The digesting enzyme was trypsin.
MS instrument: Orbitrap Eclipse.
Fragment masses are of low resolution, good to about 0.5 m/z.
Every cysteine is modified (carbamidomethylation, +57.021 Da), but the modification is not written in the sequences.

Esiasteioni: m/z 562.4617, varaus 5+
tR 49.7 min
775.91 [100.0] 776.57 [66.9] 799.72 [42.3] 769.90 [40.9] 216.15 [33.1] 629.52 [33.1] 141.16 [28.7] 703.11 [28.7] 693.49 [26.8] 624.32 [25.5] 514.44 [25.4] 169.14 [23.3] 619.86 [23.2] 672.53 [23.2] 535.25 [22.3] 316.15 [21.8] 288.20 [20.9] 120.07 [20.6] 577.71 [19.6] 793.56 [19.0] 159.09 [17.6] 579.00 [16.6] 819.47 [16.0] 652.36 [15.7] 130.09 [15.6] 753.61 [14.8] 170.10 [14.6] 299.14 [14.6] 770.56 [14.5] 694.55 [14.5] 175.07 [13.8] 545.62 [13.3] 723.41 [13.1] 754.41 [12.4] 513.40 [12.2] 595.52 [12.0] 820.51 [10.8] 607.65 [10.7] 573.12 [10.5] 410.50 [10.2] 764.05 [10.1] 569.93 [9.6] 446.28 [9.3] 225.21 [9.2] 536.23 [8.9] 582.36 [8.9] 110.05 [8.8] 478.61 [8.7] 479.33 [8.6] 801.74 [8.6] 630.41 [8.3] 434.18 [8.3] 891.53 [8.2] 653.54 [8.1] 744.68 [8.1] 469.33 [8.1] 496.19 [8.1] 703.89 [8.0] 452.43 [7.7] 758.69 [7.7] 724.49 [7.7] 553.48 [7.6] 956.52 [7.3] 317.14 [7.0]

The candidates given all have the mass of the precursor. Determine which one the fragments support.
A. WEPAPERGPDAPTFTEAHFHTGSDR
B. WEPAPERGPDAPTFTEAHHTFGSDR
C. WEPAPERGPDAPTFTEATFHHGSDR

A fits best. b and y ions with a match: 23 for A, 20 for B and 18 for C.

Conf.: confident
Fragment ions: 775.91 = y21+++, 776.57 = b14++, 799.72 = y22+++, 769.90 = y21-H2O+++, 629.52 = y17+++ or y11++, 703.11 = y12++ or b13++, 514.44 = y9++, 672.53 = y6, 535.25 = y5, 316.15 = b2, 288.20 = a2, 120.07 = immonium F, 159.09 = immonium W, 579.00 = y10++, 819.47 = y7, 652.36 = b12++, 753.61 = y13++, 175.07 = y1, 820.51 = y7 isotope, 536.23 = y5 isotope, 110.05 = immonium H, 434.18 = y4, 891.53 = b16++, 758.69 = b20+++, 956.52 = y8